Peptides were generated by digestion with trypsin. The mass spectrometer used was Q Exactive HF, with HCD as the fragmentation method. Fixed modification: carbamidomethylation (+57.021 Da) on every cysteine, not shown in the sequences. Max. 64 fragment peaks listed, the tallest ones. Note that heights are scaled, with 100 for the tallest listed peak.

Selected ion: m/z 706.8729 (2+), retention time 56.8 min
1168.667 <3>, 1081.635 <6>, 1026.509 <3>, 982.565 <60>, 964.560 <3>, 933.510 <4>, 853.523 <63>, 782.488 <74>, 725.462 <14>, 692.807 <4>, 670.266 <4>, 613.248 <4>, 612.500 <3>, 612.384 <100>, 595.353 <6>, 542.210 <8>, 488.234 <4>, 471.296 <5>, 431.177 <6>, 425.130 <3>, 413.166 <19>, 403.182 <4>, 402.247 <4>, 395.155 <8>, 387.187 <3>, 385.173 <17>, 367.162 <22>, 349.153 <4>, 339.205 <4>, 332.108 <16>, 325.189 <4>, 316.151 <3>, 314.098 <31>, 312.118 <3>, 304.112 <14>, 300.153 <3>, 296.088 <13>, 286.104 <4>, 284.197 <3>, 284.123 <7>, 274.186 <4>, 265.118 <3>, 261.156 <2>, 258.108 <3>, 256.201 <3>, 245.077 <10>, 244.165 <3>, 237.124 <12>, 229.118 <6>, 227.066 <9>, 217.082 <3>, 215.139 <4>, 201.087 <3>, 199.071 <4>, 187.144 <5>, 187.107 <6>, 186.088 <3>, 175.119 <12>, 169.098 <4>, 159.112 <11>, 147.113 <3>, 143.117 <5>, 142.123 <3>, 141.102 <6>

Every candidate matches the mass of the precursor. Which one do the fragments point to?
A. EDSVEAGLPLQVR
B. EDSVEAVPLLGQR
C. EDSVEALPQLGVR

(A)
Count the b and y ions that match: 13 for A, 9 for B and 10 for C.

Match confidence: very strong
Fragment matches: y1 = 175.12; y2 = 274.19; y3 = 402.25; y5 = 612.38; y6 = 725.46; y7 = 782.49; y8 = 853.52; y9 = 982.57; y10 = 1081.64; y11 = 1168.67; b2 = 245.08; b3 = 332.11; b4 = 431.18; y5-NH3 = 595.35; y9-H2O = 964.56; b2-H2O = 227.07; b3-H2O = 314.10; b4-H2O = 413.17; b5-H2O = 542.21; b6-H2O = 613.25; b7-H2O = 670.27; a2 = 217.08; a3 = 304.11; a4 = 403.18; int. SV-CO = 159.11; int. SV-H2O = 169.10; int. SV = 187.11; int. EA = 201.09; int. VE = 229.12; int. EAG = 258.11; int. VEA = 300.15; int. SVE = 316.15; int. PLQ = 339.21; int. SVEA = 387.19